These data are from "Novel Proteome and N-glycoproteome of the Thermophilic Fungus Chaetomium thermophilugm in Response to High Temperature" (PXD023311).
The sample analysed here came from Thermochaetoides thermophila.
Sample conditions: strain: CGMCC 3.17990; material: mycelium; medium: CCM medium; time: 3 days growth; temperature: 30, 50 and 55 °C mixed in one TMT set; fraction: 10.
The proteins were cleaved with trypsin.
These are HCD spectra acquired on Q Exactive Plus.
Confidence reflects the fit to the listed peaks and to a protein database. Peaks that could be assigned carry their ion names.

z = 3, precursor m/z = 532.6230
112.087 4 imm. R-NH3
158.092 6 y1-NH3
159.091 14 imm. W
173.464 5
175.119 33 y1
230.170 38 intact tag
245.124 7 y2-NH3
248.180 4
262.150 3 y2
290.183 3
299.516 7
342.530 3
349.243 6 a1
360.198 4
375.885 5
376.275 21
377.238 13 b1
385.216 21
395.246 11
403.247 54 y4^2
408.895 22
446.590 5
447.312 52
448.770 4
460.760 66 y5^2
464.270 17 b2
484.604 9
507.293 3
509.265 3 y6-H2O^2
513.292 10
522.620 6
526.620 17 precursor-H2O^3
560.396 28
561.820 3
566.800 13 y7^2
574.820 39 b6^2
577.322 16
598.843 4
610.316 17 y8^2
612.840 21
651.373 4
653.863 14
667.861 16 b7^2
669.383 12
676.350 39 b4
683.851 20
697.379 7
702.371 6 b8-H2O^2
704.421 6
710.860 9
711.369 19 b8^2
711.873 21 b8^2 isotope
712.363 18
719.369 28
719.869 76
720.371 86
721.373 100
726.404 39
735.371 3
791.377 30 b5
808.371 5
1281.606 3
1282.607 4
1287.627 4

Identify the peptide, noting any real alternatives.
(+229.16)-FSPDDK(+229.16)WSR (0.99)

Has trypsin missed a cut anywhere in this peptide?
Missed sites: 1, after K6.

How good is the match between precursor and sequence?
The mass error is -2.4 ppm, as the calculated m/z is 532.6243.

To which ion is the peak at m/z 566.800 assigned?
At m/z 566.800: y7^2, corresponding to the last 7 residues (PDDKWSR), charge 2+.

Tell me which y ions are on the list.
y1, y2, y4, y5, y7 and y8.